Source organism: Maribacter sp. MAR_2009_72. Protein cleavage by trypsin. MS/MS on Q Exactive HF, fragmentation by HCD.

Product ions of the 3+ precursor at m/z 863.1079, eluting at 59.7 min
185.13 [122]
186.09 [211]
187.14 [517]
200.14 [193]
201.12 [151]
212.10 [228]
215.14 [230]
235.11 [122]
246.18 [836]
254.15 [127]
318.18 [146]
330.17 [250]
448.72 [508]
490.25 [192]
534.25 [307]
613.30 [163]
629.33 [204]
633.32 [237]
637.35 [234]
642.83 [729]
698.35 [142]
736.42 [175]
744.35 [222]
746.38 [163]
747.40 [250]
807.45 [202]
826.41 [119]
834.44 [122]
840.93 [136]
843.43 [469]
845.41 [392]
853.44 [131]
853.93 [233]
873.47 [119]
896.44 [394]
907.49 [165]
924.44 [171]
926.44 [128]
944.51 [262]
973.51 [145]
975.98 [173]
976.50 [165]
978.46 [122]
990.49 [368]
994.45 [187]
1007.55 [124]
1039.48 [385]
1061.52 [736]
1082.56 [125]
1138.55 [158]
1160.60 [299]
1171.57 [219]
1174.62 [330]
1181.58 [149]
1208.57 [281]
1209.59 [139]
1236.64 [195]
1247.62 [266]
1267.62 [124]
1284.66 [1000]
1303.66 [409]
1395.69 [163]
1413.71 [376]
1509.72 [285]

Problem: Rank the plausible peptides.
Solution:
1. KANLSDDVFAIEPNEHAVYLDVK (99%)

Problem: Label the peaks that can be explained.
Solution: 185.13 is int(AI); 186.09 is int(AN); 200.14 is b2; 201.12 is int(LS); 212.10 is int(PN); 246.18 is y2; 318.18 is int(VFA); 629.33 is b6; 637.35 is y5; 642.83 is y11++; 698.35 is y12-H2O++; 736.42 is y6; 744.35 is b7; 807.45 is y7; 843.43 is b8; 926.44 is b17++; 944.51 is y8; 975.98 is b18++; 990.49 is b9; 1061.52 is b10; 1171.57 is b21++; 1174.62 is b11; 1267.62 is y11-NH3; 1284.66 is y11; 1303.66 is b12; 1395.69 is y12-H2O; 1413.71 is y12

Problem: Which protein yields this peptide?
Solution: Large ribosomal subunit protein uL4 (rplD, A0A1H4N940, Maribacter dokdonensis), residues 16 to 38.

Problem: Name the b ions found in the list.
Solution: b2, b6, b7, b8, b9, b10, b11, b12, b17, b18 and b21.

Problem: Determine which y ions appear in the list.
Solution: y2, y5, y6, y7, y8, y11 and y12.